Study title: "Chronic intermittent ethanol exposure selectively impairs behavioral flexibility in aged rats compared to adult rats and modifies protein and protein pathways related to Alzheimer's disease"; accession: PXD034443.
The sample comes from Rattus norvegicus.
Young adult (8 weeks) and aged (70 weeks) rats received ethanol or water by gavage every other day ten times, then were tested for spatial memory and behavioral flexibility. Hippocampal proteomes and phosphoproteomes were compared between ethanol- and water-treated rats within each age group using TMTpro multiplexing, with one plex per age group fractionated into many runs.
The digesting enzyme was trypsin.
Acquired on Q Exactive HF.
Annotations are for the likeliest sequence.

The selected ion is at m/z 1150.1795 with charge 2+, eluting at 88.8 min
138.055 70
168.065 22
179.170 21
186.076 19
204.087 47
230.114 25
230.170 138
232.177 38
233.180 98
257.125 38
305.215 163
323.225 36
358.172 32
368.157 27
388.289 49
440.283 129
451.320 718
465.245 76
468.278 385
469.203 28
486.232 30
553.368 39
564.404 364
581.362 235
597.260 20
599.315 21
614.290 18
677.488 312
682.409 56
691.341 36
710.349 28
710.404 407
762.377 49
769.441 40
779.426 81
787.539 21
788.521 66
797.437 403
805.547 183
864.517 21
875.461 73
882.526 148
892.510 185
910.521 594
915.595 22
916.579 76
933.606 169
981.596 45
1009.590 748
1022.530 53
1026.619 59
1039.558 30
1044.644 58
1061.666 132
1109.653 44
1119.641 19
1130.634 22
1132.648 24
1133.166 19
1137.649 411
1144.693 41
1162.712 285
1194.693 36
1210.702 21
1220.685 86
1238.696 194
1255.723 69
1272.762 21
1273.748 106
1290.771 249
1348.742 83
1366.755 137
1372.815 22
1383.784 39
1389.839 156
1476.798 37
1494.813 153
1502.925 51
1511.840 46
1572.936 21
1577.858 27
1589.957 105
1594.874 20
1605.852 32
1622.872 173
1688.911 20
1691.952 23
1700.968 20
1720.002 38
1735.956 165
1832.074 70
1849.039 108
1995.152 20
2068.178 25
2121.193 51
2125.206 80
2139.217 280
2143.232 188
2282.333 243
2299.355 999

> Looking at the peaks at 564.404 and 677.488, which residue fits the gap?
A residue mass of 113.084, that of leucine or isoleucine (L/I), matches the observed gap of 113.084.

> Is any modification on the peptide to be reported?
Yes. Present: a TMTpro tag on the N-terminus and a TMTpro tag on K14.

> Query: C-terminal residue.
It is lysine (K).

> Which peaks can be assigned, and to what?
y1 (451.320), y2 (564.404), y3 (677.488), y4 (805.547), y5 (933.606), y6 (1061.666), y7 (1162.712), y8 (1290.771), y9 (1389.839), y10 (1502.925), y11 (1589.957), y13 (1832.074), b1 (468.278), b2 (581.362), b3 (710.404), b4 (797.437), b5 (910.521), b6 (1009.590), b7 (1137.649), b8 (1238.696), b9 (1366.755), b10 (1494.813), b11 (1622.872), b12 (1735.956), b13 (1849.039), y4-H2O (787.539), y4-NH3 (788.521), y5-NH3 (916.579), y6-NH3 (1044.644), y7-H2O (1144.693), y8-H2O (1272.762), y8-NH3 (1273.748), y9-NH3 (1372.815), y11-NH3 (1572.936), b4-H2O (779.426), b5-H2O (892.510), b7-H2O (1119.641), b8-H2O (1220.685), b9-H2O (1348.742), b10-H2O (1476.798), b11-NH3 (1605.852), a1 (440.283), a2 (553.368), a3 (682.409), a4 (769.441), a5 (882.526), a6 (981.596), a7 (1109.653), a8 (1210.702), a11 (1594.874), precursor (2299.355), QT internal (230.114), QQ internal (257.125), QTQ internal (358.172), QTQQ internal (486.232), whole tag (305.215)

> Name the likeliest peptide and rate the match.
1) (+304.21)-YLESLVQTQQQLIK(+304.21) | 0.99